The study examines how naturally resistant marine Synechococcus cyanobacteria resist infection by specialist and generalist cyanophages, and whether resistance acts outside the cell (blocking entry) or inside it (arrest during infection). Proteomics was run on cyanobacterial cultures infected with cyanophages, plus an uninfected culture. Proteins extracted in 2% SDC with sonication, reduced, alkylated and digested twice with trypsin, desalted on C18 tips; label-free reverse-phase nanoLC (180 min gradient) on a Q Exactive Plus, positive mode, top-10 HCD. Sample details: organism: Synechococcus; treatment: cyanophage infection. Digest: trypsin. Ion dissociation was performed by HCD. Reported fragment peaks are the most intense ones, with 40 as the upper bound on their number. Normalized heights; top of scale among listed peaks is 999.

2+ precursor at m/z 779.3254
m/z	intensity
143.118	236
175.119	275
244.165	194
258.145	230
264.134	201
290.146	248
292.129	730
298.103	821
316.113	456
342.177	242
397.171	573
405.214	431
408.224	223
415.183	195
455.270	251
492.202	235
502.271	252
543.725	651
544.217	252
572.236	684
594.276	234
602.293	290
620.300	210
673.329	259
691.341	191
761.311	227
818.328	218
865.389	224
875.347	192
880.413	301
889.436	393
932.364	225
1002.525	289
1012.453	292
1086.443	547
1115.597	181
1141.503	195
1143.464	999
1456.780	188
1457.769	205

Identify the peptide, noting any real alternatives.
[Acetyl]-ADSVGPGGGGPGDSDDR
How sure: 99%

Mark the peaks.
m/z 175.119: y1
m/z 290.146: y2
m/z 298.103: b3-H2O
m/z 316.113: b3
m/z 397.171: b4-H2O
m/z 415.183: b4
m/z 492.202: y4
m/z 543.725: y12 2+
m/z 572.236: y13 2+
m/z 761.311: y7
m/z 818.328: y8
m/z 875.347: y9
m/z 932.364: y10
m/z 1086.443: y12
m/z 1143.464: y13

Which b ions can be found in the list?
b3 and b4.